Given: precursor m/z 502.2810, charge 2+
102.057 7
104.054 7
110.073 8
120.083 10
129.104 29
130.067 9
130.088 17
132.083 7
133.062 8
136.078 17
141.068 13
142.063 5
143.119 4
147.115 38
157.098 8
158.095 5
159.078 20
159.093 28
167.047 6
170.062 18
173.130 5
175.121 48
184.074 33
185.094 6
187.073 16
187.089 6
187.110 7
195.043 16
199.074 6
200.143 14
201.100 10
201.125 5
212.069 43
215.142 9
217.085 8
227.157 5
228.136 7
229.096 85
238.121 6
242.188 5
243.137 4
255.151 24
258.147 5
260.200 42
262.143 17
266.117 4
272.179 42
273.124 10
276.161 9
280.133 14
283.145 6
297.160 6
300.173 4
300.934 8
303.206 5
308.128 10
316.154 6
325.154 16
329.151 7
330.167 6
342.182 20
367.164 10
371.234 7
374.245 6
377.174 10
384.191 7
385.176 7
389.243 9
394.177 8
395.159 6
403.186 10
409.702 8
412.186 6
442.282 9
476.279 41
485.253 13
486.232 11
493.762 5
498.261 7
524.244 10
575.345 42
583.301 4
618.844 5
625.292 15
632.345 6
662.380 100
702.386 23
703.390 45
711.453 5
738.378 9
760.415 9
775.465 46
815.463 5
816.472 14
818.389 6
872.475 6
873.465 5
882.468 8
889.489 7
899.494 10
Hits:
#1 NNLSVSEIK - about even
#2 NNLSVSELK - about even
Leucine and isoleucine cannot be told apart here.
Precursor neutral mass: 1002.547 Da
Interpreted peaks (best match): y1 147.115, y2 260.200, y3 389.243, y4 476.279, y5 575.345, y6 662.380, y7 775.465, b2 229.096, b3 342.182, y1-H2O 129.104, y1-NH3 130.088, y2-H2O 242.188, y3-H2O 371.234, y8-NH3 872.475, b2-NH3 212.069, b3-NH3 325.154, b4-NH3 412.186, a2 201.100, prec-NH3++ 493.762, internal VSE 316.154, internal SVSE 403.186, imm E 102.057

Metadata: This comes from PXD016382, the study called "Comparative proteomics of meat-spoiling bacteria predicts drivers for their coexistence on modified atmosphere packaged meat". Sample details: material: bacterial cells; medium: meat simulation medium; time: exponential growth phase. Protease for the digest: trypsin. Setup: Q Exactive HF-X, HCD.